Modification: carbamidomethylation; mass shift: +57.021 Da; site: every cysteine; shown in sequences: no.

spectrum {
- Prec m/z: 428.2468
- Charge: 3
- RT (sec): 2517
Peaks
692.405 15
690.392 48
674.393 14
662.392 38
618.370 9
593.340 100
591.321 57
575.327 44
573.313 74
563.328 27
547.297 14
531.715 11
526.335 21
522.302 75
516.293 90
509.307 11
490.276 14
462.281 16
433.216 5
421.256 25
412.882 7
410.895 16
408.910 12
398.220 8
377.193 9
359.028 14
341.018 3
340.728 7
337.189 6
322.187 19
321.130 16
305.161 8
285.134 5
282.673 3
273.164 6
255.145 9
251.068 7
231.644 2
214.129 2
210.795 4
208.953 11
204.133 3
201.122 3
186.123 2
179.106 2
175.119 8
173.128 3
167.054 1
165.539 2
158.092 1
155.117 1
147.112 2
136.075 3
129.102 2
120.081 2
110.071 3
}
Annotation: 175.12: y1 +R | 322.19: y2 +F | 421.26: y3 +V | 522.30: y4 +T | 593.34: y5 +A | 692.41: y6 +V | 214.13: b2 +GR | 377.19: b3 +Y | 490.28: b4 +L | 591.32: b5 +T | 690.39: b6 +V | 158.09: y1-NH3 | 305.16: y2-NH3 | 575.33: y5-H2O | 674.39: y6-H2O | 573.31: b5-H2O | 337.19: b6-NH3++ | 462.28: a4 | 563.33: a5 | 173.13: int TV-CO | 201.12: int TV | 120.08: Imm-F | 136.08: Imm-Y
Top hit: GRYLTVATVFR
Reliability: 0.99
Formula: C59H95N17O15; Calculated mass: 1281.7194 Da; Explained intensity: 63%; Backbone bonds with an ion: 9 of 10; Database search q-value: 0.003; From protein: Tubulin beta-3 chain (TUBB3, Q2T9S0); Location: 308-318; Species: Bos taurus; Observed mass: 1281.719 Da; Peptide ends: one end was not made by the enzyme; Stretches of unproven order: G1-R2

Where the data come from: The sample was prepared from Bos taurus. Conditions of this sample: material: assembled microtubules from brain tubulin; treatment: assembly with GDP-tubulin. Enzyme: trypsin. The spectra were recorded on Q Exactive HF.